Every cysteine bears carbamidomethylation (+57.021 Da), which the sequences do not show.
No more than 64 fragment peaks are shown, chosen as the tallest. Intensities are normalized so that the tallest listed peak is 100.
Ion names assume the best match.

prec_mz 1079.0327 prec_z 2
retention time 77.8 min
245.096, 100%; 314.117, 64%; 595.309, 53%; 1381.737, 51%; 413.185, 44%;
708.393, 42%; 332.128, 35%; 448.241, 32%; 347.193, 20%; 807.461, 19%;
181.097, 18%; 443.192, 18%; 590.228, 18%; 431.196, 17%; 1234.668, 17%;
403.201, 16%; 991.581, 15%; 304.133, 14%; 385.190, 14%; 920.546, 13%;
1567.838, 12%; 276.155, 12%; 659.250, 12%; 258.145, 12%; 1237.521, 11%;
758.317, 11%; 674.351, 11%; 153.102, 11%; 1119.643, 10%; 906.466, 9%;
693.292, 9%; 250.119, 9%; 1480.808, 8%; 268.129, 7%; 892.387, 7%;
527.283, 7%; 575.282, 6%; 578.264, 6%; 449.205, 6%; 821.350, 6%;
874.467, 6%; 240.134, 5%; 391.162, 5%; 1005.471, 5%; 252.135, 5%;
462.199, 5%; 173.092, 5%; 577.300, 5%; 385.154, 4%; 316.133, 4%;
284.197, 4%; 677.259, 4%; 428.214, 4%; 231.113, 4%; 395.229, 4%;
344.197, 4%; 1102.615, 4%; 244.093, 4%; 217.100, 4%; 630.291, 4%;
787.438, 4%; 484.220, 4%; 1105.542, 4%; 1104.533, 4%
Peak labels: 173.092 -> internal TA | 217.100 -> internal PM[Oxidation]-CO | 244.093 -> internal DQ | 245.096 -> internal PM[Oxidation] | 258.145 -> y2-H2O | 276.155 -> y2 | 284.197 -> internal ALV | 314.117 -> internal PM[Oxidation]S-H2O | 316.133 -> internal APM[Oxidation] | 332.128 -> internal PM[Oxidation]S | 347.193 -> y3 | 391.162 -> internal FDQ | 428.214 -> internal DQAL | 431.196 -> internal PM[Oxidation]SV | 443.192 -> b4 | 448.241 -> y4 | 449.205 -> internal SVFD | 462.199 -> internal FDQA | 577.300 -> y5-H2O | 578.264 -> internal PM[Oxidation]SVF | 590.228 -> b5 | 595.309 -> y5 | 659.250 -> b6-H2O | 677.259 -> b6 | 693.292 -> internal PM[Oxidation]SVFD | 708.393 -> y6 | 758.317 -> b7-H2O | 807.461 -> y7 | 874.467 -> y16-CH4SO++ | 906.466 -> y16++ | 920.546 -> y8 | 991.581 -> y9 | 1102.615 -> y10-NH3 | 1119.643 -> y10 | 1234.668 -> y11 | 1237.521 -> b11 | 1381.737 -> y12 | 1480.808 -> y13 | 1567.838 -> y14
Possible peptides:
#1 [Gln->pyro-Glu]-QYAPM[Oxidation]SVFDQALVIFTAEK [0.99]
Calculated monoisotopic mass: 2156.0500 Da; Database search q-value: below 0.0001; Source protein: ATP synthase subunit alpha (atpA, B6EHT9); Protein positions: 435-453; Observed mass: 2156.051 Da

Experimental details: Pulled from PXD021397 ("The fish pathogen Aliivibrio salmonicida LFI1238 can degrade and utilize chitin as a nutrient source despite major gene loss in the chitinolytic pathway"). The sample was sourced from Aliivibrio salmonicida LFI1238. Sample conditions: strain: LFI1238; medium: minimal medium with 1% beta-chitin as sole carbon source; time: mid-exponential phase. Proteins were cut into peptides with trypsin. Instrument: Q Exactive; fragmentation: HCD.